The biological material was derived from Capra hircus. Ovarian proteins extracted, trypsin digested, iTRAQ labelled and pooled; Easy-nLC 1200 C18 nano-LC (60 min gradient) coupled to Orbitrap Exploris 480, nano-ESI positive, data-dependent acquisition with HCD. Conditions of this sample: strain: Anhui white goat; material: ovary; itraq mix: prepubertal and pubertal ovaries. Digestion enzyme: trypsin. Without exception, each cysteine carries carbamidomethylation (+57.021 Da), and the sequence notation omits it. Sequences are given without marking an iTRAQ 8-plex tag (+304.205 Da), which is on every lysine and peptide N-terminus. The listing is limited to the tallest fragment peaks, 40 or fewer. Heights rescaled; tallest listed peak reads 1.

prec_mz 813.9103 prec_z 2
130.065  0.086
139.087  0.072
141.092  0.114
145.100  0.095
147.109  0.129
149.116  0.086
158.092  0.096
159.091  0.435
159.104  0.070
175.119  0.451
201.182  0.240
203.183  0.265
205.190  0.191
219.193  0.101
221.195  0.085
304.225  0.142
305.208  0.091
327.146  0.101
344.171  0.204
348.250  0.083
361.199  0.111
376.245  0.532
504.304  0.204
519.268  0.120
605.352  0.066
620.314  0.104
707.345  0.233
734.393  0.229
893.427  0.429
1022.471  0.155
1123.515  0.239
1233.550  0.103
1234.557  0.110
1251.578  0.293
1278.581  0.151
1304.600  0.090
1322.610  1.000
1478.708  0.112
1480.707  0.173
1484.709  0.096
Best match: AQTEWSTGTWR
Estimated confidence: 99%
Calculated monoisotopic mass: 1625.8105 Da | Error: -2.7 ppm | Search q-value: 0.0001 | Protein: Secretory carrier-associated membrane protein (SCAMP4, A0A452G8R5) | Species: Capra hircus | Measured neutral mass: 1625.806 Da | Residues whose order the peaks leave open: G8-T9
Marked peaks: y1 = 175.119, y2 = 361.199, y4 = 519.268, y5 = 620.314, y6 = 707.345, y7 = 893.427, y8 = 1022.471, y9 = 1123.515, y10 = 1251.578, b1 = 376.245, b2 = 504.304, b3 = 605.352, b4 = 734.393, y1-NH3 = 158.092, y2-NH3 = 344.171, y10-H2O = 1233.550, y10-NH3 = 1234.557, a1 = 348.250, imm. W = 159.091